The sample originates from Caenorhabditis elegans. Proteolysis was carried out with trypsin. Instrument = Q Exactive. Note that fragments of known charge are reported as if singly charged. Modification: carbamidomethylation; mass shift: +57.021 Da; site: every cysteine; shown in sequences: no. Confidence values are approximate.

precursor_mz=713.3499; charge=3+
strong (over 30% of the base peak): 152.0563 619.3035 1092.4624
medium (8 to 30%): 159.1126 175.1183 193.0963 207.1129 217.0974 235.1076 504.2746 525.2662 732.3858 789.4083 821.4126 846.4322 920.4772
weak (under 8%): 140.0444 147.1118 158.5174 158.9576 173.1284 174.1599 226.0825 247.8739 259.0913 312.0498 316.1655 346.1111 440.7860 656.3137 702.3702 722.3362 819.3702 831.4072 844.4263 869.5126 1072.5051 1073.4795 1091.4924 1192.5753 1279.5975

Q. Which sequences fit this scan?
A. VDILHDQVEENGGLDSLER (0.99)

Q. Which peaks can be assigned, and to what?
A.
ion	m/z
y5	619.3035
y4	504.2746
b7	821.4126
y1	175.1183
y7	789.4083
b9^2+	525.2662
b8	920.4772
y8	846.4322
y6	732.3858

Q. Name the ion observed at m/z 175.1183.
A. For m/z 175.1183, the assignment is y1: the last residue (R), charge 1+.

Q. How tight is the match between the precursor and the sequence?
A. theoretical_mz=713.3502; error=-0.4 ppm.

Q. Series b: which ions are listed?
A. b7, b8 and b9.

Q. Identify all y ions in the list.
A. y1, y4, y5, y6, y7 and y8.